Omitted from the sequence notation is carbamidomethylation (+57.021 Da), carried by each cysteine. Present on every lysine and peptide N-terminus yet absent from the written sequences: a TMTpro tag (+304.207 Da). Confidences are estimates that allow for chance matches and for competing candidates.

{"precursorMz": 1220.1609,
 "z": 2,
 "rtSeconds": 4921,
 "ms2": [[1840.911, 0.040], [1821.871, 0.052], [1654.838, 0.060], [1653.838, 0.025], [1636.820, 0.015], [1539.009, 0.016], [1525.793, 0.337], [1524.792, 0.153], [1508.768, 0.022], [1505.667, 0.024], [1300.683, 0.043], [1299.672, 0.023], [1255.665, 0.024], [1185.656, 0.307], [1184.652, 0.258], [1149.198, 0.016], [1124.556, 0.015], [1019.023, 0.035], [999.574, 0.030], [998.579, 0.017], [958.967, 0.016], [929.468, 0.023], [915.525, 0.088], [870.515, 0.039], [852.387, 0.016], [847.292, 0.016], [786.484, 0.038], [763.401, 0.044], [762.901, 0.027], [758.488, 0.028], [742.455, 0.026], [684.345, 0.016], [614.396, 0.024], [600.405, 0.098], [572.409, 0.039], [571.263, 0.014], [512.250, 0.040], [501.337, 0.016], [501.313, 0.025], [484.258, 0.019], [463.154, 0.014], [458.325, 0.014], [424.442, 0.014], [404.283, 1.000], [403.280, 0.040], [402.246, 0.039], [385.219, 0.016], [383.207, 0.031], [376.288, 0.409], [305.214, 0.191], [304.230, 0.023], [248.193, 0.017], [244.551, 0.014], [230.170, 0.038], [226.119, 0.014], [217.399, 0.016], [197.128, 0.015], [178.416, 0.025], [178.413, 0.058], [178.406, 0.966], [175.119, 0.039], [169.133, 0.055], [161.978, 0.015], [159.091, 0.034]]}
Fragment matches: 175.119 -> y1, 402.246 -> y3, 501.313 -> y4, 614.396 -> y5, 742.455 -> y6, 870.515 -> y7, 998.579 -> y8, 1184.652 -> y9, 1299.672 -> y10, 1524.792 -> y12, 762.901 -> y12++, 1653.838 -> y13, 404.283 -> b1, 501.337 -> b2, 600.405 -> b3, 786.484 -> b4, 915.525 -> b5, 1255.665 -> b8, 385.219 -> y3-NH3, 1636.820 -> y13-NH3, 376.288 -> a1, 572.409 -> a3, 758.488 -> a4, 169.133 -> internal PV-CO, 197.128 -> internal PV, 226.119 -> internal PQ, 383.207 -> internal PVW, 512.250 -> internal PVWE, 571.263 -> internal WQQQ, 159.091 -> immonium W, 305.214 -> cleaved tag, 763.401 -> y12++ M+1, 1185.656 -> y9 M+1
Peptide matches:
* VPVWEPQDWQQQLVNIR | 0.99
Mods: only the fixed ones
Theoretical neutral mass: 2438.3031 Da
Matched intensity: 61%
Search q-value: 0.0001
From protein: Endonuclease III-like protein 1 (NTHL1, P78549)
Residues: 76-92
Residues whose order the peaks leave open: P6-Q7, N15-I16

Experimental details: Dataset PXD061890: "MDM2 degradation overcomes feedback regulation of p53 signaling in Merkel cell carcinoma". Organism(s): Homo sapiens. The digest was prepared with trypsin. Spectra from Orbitrap Fusion Lumos, fragmentation method HCD.